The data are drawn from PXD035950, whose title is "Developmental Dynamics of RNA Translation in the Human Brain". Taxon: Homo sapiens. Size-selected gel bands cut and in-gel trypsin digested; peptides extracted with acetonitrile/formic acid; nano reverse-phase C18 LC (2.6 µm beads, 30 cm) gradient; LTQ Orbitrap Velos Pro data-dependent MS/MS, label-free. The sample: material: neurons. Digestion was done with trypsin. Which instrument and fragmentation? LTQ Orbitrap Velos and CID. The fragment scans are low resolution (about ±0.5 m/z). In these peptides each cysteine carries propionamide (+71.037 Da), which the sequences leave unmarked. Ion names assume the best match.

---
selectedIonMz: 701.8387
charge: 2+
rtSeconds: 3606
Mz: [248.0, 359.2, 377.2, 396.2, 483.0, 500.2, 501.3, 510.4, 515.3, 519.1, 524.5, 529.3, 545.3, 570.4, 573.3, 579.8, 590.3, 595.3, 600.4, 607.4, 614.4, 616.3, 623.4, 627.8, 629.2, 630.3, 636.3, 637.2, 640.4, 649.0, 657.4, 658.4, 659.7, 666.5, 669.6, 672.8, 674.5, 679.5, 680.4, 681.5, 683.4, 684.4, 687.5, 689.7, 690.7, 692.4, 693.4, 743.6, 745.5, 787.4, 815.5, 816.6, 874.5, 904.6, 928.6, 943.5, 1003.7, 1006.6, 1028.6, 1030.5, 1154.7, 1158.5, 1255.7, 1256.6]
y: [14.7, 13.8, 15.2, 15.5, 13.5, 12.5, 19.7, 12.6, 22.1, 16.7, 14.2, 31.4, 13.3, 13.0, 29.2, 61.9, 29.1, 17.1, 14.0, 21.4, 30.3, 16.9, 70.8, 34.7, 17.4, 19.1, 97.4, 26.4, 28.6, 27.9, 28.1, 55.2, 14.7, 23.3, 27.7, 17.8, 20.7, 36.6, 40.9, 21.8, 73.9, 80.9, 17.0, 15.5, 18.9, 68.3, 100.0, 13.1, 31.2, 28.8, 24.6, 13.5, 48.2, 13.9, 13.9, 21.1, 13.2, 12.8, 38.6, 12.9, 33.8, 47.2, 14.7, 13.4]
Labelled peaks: [(501.3, "y4"), (616.3, "y5 +D"), (745.5, "y6 +E"), (874.5, "y7 +E"), (529.3, "b5"), (658.4, "b6 +E"), (787.4, "b7 +E"), (1030.5, "b9 +DQ"), (1158.5, "b10 +Q"), (640.4, "b6-H2O"), (692.4, "precursor-H2O^2")]
Peptide: ISQAEEEDQQLL 99%
Modifications: none
Monoisotopic mass: 1401.6624 Da
Precursor mass error: +0.4 ppm
Source protein: Adenosine 5'-monophosphoramidase HINT2 (HINT2, Q9BX68)
Protein positions: 100-111
Species: Homo sapiens
Observed mass: 1401.663 Da
Termini: one end was not made by the enzyme
Order not fixed by the main ion series: I1-E5